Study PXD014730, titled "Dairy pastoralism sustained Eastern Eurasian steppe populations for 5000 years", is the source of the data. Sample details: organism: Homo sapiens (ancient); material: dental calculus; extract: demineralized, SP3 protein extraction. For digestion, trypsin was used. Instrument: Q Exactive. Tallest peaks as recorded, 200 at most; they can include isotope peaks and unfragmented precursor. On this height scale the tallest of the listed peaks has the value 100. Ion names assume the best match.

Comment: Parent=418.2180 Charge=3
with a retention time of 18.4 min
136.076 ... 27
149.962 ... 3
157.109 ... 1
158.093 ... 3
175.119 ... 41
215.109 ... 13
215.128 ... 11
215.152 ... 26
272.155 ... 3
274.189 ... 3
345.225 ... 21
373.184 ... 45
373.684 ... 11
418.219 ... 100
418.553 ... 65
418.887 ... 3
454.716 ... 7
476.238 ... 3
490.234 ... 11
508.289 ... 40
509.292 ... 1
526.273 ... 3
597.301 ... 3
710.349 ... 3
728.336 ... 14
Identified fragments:
136.076,imm Y
157.109,b2^2+
158.093,y1-17
175.119,y1
272.155,b4^2+
274.189,y2
345.225,y3
373.184,b6^2+
373.684,b6^2+ isotope
418.219,parent^3+
418.553,parent^3+ isotope
418.887,parent^3+ 2nd isotope
454.716,b7^2+
490.234,b8^2+
508.289,y4
509.292,y4 isotope
526.273,b4-17
710.349,y6
728.336,b6-17
Peptide candidates:
#1 RRTESDYAVR, probability 0.99
Mods: none
Monoisotopic mass: 1251.6320 Da
Error: +0.1 ppm
Explained intensity: 87%
Bond coverage: 6 of 9
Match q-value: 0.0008
Residues whose order the peaks leave open: T3-E4, S5-D6